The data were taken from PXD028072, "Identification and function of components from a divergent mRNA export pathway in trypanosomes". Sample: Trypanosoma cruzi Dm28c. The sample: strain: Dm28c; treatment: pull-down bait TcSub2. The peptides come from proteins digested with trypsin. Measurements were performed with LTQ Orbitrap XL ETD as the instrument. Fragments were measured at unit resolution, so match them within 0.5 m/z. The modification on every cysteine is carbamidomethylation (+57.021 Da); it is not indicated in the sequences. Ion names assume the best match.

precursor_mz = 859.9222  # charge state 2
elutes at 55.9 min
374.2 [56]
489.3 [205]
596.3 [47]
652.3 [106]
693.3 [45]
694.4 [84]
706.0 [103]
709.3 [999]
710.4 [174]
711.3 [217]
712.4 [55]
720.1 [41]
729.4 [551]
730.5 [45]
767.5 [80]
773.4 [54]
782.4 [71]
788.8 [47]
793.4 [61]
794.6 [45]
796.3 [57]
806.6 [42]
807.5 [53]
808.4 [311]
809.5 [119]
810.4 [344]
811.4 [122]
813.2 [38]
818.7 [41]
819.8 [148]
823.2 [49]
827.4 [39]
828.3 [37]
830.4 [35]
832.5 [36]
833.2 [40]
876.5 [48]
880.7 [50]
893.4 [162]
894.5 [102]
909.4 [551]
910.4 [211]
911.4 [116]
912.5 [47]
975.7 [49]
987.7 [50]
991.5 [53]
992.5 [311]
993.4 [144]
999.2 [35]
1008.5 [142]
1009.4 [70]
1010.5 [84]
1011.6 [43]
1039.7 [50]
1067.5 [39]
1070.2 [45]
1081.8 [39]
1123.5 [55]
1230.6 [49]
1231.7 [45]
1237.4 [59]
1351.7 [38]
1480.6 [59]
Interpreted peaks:
| m/z | ion |
|---|---|
| 374.2 | y3 +AQR |
| 489.3 | y4 +D |
| 652.3 | y5 +Y |
| 709.3 | y6 +G |
| 808.4 | y7 +V |
| 909.4 | y8 +T |
| 1008.5 | y9 +V |
| 1123.5 | y10 +D |
| 1351.7 | y12 +NN |
| 1480.6 | y13 +E |
| 596.3 | b5 |
| 711.3 | b6 +D |
| 810.4 | b7 +V |
| 1010.5 | b9 +TV |
| 1067.5 | b10 +G |
| 1230.6 | b11 +Y |
| 991.5 | y9-NH3 |
| 693.3 | b6-H2O |
| 694.4 | b6-NH3 |
| 793.4 | b7-NH3 |
| 893.4 | b8-H2O |
| 992.5 | b9-H2O |
| 782.4 | a7 |
| 710.4 | y6 isotope |
| 712.4 | b6 isotope |
| 809.5 | y7 isotope |
| 811.4 | b7 isotope |
| 894.5 | b8-H2O isotope |
| 910.4 | y8 isotope |
| 993.4 | b9-H2O isotope |
| 1009.4 | y9 isotope |
| 1011.6 | b9 isotope |
| 1231.7 | b11 isotope |
Putative peptide: (+26)-VLENNDVTVGYDAQR
Confidence: 0.85
Modifications: an acetaldehyde adduct on the N-terminus; Calculated mass: 1717.8271 Da; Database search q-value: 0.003; Measured neutral mass: 1717.830 Da